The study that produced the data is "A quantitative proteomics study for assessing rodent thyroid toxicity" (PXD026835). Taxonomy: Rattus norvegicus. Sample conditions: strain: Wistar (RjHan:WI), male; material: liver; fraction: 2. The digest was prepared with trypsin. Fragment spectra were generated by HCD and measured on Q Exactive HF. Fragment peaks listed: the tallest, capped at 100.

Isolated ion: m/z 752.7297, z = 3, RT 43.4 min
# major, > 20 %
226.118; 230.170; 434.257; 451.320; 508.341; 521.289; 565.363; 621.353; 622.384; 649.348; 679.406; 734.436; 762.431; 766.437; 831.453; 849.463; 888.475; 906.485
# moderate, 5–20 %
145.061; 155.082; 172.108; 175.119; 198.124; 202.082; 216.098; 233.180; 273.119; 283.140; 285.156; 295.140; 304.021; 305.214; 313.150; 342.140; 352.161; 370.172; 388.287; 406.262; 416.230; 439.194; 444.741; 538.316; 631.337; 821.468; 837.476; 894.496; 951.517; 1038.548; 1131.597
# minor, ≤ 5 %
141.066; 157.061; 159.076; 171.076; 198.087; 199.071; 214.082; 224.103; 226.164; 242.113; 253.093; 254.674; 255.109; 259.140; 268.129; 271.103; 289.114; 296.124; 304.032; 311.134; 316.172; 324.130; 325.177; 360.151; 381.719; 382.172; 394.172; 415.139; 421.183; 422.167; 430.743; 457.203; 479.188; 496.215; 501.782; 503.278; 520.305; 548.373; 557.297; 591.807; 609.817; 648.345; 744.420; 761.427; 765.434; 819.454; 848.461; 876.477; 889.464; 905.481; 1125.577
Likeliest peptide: (+304.21)-ESQLSGPQSSGGASGGGGK(+304.21)
Confidence: confident
Runners-up: nothing close
Modified residues: a TMTpro tag on the N-terminus and a TMTpro tag on K19
Monoisotopic mass: 2255.1639 Da
Precursor mass error: +1.5 ppm
Explained intensity: 80%
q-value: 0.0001
From protein: AFG3 like matrix AAA peptidase subunit 2 (Afg3l2, F1LN92)
Taxon: Rattus norvegicus
Labelled peaks:
| m/z | ion |
|---|---|
| 451.320 | y1 |
| 226.164 | y1++ |
| 508.341 | y2 |
| 254.674 | y2++ |
| 565.363 | y3 |
| 622.384 | y4 |
| 679.406 | y5 |
| 766.437 | y6 |
| 837.476 | y7 |
| 894.496 | y8 |
| 951.517 | y9 |
| 1038.548 | y10 |
| 1125.577 | y11 |
| 434.257 | b1 |
| 521.289 | b2 |
| 649.348 | b3 |
| 762.431 | b4 |
| 849.463 | b5 |
| 906.485 | b6 |
| 1131.597 | b8 |
| 876.477 | y8-H2O |
| 503.278 | b2-H2O |
| 631.337 | b3-H2O |
| 744.420 | b4-H2O |
| 831.453 | b5-H2O |
| 888.475 | b6-H2O |
| 889.464 | b6-NH3 |
| 406.262 | a1 |
| 621.353 | a3 |
| 734.436 | a4 |
| 821.468 | a5 |
| 141.066 | int(AS-H2O) |
| 145.061 | int(SG) |
| 155.082 | int(GP) |
| 159.076 | int(AS) |
| 198.087 | int(SQ-H2O) |
| 198.124 | int(PQ-CO) |
| 202.082 | int(SGG) |
| 216.098 | int(SQ) |
| 224.103 | int(SGP-H2O) |
| 226.118 | int(PQ) |
| 242.113 | int(SGP) |
| 273.119 | int(SGGA) |
| 283.140 | int(GPQ) |
| 289.114 | int(SSGG) |
| 295.140 | int(PQS-H2O) |
| 313.150 | int(PQS) |
| 360.151 | int(QSSG) |
| 370.172 | int(SGPQ) |
| 457.203 | int(PQSSG) |
| 305.214 | cleaved tag |